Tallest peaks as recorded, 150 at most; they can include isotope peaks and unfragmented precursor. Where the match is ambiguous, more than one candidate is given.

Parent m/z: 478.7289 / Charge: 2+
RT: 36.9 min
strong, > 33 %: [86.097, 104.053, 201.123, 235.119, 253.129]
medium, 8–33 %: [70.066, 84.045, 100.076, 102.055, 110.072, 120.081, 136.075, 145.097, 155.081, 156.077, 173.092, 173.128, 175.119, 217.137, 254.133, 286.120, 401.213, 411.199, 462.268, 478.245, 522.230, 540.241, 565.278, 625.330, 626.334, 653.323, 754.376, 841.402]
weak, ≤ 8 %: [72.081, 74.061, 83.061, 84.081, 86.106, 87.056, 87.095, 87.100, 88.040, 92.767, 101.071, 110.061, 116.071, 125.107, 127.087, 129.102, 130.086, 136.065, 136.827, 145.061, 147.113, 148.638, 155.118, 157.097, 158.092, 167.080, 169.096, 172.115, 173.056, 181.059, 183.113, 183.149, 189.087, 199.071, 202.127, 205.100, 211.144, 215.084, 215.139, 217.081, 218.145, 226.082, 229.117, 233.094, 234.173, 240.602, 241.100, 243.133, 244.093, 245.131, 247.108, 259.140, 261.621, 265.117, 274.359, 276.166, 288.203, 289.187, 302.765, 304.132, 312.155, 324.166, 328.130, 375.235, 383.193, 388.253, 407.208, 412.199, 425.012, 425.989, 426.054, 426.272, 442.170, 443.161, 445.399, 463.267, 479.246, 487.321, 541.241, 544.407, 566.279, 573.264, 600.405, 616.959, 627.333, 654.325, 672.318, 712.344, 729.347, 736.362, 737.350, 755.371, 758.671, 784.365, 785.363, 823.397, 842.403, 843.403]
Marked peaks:
immonium L/I 86.10
y2 253.13
immonium M 104.05
y2-18 235.12
y1 156.08
a2 145.10
internal ML-28 217.14
b3-18 286.12
y5 540.24
y6 653.32
immonium P 70.07
b2 173.09
y4 411.20
immonium E 102.06
y5-18 522.23
immonium H 110.07
immonium E-18 84.05
b2-18 155.08
y2+i 254.13
internal ES-18 199.07
internal TM-28 205.10
y6+i 654.33
y3 324.17
immonium T 74.06
y5+i 541.24
internal ML 245.13
internal ES 217.08
internal TM 233.09
internal LE 243.13
b3 304.13
y7 784.37
y4+i 412.20
internal ES-28 189.09
internal TM-18 215.08
y7+i 785.36
y5-18^2 261.62
internal AP 169.10
internal LE-28 215.14
Ranked matches:
- ATMLESAPH | 99%
Chemical formula: C40H65N11O14S
Mass error: -0.1 ppm
Share of listed intensity explained: 57%
Bonds covered: 7 of 8
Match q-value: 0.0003
Neutral mass: 955.443 Da
Peptide ends: one end was not made by the enzyme
Order not fixed by the main ion series: A1-T2

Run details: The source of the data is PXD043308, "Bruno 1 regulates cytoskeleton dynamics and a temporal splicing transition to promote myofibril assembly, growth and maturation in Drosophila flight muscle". Sample origin: Drosophila melanogaster. Conditions of this sample: material: flight muscle. The digest was prepared with trypsin. The peptide ions were fragmented by HCD; the mass spectrometer was Q Exactive HF.